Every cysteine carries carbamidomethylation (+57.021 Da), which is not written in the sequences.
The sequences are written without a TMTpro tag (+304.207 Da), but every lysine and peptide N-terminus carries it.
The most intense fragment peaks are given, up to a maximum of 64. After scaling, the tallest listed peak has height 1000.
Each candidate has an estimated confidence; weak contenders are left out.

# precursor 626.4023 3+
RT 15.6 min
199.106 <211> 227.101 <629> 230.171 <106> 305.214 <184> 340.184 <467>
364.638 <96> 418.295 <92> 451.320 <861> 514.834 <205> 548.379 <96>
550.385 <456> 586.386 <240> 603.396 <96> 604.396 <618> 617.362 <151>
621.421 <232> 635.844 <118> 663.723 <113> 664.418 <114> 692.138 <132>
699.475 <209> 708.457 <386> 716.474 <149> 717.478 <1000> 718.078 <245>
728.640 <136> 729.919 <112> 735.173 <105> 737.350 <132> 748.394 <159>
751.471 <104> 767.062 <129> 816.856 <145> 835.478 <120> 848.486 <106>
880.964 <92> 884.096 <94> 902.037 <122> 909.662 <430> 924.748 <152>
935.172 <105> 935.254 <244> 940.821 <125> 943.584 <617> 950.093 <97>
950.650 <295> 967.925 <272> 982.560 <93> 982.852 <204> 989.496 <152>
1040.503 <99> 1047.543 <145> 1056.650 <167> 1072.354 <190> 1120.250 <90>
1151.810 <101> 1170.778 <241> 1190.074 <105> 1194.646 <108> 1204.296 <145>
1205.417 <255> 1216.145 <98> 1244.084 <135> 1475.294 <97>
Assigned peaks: 451.320 = y1 +K; 550.385 = y2 +V; 621.421 = y3 +A; 708.457 = y4 +S; 418.295 = b1 +L; 604.396 = b3 +VS; 717.478 = b4 +I; 943.584 = b6 +PE; 1056.650 = b7 +L; 586.386 = b3-H2O; 699.475 = b4-H2O; 340.184 = internal IPE; 305.214 = whole tag
Best match: LVSIPELLSAVK, probability 99%
Modifications: only the fixed ones
Calculated monoisotopic mass: 1876.1894 Da
Intensity explained: 41%
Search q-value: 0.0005
From protein: Ubiquitin carboxyl-terminal hydrolase 24 (USP24, Q9UPU5)
Position in protein: 358-369
Species: Homo sapiens
Precursor neutral mass: 1876.185 Da

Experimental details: The origin of the sample is Homo sapiens. Sample details: run type: fraction series; material: spinal cord tissue; extract: high-pH reversed-phase peptide fraction; fraction: 49. The digestion used trypsin. Spectra were recorded on Orbitrap Astral using HCD fragmentation.